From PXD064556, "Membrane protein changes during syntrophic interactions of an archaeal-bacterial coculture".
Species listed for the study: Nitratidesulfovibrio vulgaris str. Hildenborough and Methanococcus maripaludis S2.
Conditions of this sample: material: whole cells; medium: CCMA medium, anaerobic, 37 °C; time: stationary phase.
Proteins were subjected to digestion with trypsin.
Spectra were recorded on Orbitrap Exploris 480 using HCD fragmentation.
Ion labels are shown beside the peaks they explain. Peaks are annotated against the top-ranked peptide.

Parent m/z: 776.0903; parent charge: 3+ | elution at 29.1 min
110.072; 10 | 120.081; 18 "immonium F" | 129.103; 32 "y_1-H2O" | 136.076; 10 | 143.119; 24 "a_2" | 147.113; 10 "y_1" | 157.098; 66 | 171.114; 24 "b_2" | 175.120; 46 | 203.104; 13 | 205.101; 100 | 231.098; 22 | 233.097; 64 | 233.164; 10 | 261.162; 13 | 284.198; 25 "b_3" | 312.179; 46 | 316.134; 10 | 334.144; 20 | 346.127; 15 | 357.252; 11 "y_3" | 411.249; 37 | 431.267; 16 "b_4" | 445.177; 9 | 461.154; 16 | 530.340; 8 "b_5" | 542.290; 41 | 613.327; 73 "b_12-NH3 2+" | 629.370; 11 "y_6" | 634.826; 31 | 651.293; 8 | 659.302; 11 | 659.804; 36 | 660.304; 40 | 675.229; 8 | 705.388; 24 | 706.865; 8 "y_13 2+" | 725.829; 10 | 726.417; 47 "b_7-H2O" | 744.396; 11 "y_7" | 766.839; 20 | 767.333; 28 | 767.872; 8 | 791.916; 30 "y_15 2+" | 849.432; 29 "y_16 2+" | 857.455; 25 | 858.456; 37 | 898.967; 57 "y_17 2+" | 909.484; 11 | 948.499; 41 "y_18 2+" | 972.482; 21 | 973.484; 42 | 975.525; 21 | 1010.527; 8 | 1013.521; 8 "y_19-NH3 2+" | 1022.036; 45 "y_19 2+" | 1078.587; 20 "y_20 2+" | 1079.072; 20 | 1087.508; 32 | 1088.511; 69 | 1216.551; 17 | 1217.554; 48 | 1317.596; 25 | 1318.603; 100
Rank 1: AVIFVVDGLGDRPDKN[Deamidated]GNTPLK
Confidence: 85%
Mods: deamidation on N16
Elemental formula: C103H168N28O33
Monoisotopic mass: 2325.2329 Da
Error: +7.0 ppm
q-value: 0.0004
From protein: 2,3-bisphosphoglycerate-independent phosphoglycerate mutase (apgM, Q6LXB3)
Precursor neutral mass: 2325.249 Da